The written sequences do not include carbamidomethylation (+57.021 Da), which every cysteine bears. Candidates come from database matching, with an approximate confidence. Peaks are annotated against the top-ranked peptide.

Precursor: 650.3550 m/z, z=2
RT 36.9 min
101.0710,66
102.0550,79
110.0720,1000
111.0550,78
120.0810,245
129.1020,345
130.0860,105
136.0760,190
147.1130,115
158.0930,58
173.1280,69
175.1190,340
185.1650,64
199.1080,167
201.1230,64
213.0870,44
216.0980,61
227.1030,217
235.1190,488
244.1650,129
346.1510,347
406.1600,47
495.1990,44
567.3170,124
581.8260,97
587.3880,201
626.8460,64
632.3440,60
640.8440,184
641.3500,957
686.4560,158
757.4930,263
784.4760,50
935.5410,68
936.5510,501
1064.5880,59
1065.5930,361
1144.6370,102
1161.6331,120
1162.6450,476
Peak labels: none made
Possible identities: not identified
Measured neutral mass: 1298.695 Da

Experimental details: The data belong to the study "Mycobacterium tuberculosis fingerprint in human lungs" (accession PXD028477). The study covers Homo sapiens and Mycobacterium tuberculosis H37Rv. The sample: material: exhaled breath condensate; extract: total protein, trypsin digest. Digested with trypsin. Note that the instrument was Q Exactive HF-X.